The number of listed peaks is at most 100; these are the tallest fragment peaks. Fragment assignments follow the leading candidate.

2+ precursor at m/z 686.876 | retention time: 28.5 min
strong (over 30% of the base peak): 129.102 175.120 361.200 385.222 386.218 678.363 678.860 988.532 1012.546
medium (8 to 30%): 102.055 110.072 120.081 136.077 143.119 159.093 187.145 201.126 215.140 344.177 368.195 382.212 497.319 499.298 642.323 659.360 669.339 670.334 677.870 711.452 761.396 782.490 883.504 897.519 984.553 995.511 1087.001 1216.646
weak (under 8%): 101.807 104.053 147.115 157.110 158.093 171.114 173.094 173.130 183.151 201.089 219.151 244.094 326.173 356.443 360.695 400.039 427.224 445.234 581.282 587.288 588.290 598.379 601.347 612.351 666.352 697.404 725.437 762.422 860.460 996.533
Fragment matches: y(1) (175.120) | y(2) (361.200) | y(6) (761.396) | y(7) (860.460) | y(8) (988.532) | y(10) (1216.646) | b(3) (385.222) | b(5) (612.351) | b(6) (725.437) | b(8) (883.504) | b(9) (1012.546) | y(1)-18 (157.110) | y(1)-17 (158.093) | y(2)-17 (344.177) | b(3)-17 (368.195) | b(9)-17 (995.511) | a(9) (984.553) | prec-18(2+) (677.870) | prec-17(2+) (678.363) | AE-28 internal (173.094) | LS-28 internal (173.130) | AE internal (201.089) | LS internal (201.126) | DQ internal (244.094) | immonium E (102.055) | immonium W (159.093) | prec-17(2+) 13C (678.860)
Sequence: RLDQVLSAEWR
Assignment confidence: 0.99
Mods: none | Chemical formula: C60H97N19O18 | Monoisotopic mass: 1371.7259 Da | Share of listed intensity explained: 59% | Protein match: diguanylate cyclase (C3Y92_18660, A0A4P6HPD5) | Position in protein: 418-428 | Observed mass: 1371.737 Da | Residues the ladder does not order: L2-D3, S7-A8

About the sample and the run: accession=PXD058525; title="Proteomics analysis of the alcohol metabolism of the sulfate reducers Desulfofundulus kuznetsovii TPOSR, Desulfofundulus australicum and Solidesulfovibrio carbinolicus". The sample: material: cells; genotype: wild type; treatment: electron donor: methanol; dose: 20 mM; medium: sulfate basal medium with cobalt and vitamin B12; time: mid-exponential phase. Enzyme used for proteolysis: trypsin. Measured on Orbitrap Exploris 480 (HCD).